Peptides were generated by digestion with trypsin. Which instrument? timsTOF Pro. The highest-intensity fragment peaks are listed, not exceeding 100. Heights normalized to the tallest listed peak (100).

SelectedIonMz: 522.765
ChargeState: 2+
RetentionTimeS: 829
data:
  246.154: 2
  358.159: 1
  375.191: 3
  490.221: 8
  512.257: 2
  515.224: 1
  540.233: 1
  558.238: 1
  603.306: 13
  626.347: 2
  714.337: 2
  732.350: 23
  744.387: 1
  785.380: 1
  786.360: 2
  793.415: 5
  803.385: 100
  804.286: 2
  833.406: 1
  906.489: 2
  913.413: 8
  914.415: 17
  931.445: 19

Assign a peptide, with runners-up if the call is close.
IQAELDEAR (secure)

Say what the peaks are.
y(2): 246.154
y(3): 375.191
y(4): 490.221
y(5): 603.306
y(6): 732.350
y(7): 803.385
y(8): 931.445
y(6)-H2O: 714.337
y(6)-NH3(2+): 358.159
y(7)-H2O: 785.380
y(7)-NH3: 786.360
y(8)-NH3: 914.415